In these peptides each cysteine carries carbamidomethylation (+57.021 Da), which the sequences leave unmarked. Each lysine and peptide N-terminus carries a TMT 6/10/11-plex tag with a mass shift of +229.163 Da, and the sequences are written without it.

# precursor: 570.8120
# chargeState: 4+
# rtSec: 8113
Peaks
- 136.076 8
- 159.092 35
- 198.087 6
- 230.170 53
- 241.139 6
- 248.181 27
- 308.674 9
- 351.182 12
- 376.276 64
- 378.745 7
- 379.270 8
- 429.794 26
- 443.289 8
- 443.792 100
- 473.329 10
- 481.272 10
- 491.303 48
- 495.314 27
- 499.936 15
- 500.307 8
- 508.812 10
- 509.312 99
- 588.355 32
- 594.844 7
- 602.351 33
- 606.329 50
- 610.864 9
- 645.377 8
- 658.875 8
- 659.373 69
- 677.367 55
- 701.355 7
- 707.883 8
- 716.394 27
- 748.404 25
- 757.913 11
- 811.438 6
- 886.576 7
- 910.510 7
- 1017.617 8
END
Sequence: KLGEMWNNTAADDK 99%
PTMs: only the fixed ones
Elemental formula: C91[13C]12H165N22[15N]3O30S
Bonds covered: 11 of 13
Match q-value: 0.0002
Order not shown by the fragments: K1-G3
Interpreted peaks: 376.276 [y1], 491.303 [y2], 606.329 [y3], 677.367 [y4], 748.404 [y5], 379.270 [b3++], 886.576 [b4], 443.792 [b4++], 1017.617 [b5], 509.312 [b5++], 602.351 [b6++], 659.373 [b7++], 716.394 [b8++], 500.307 [b5-H2O++], 707.883 [b8-NH3++], 757.913 [b9-H2O++], 159.092 [immonium W], 230.170 [whole tag]

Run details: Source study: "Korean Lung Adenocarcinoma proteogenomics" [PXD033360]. Sample: Homo sapiens. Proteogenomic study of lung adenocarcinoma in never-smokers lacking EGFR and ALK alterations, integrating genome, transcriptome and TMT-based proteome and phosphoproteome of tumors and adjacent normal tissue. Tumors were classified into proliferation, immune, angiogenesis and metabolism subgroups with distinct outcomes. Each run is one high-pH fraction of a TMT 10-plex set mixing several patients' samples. Sample conditions: material: lung tissue; clinical group: never-smoker lung adenocarcinoma without EGFR or ALK alteration; extract: tryptic peptides, high-pH reversed-phase fraction, global proteome; fraction: 10. For digestion, trypsin was used. Instrument: Q Exactive (fragmentation by HCD).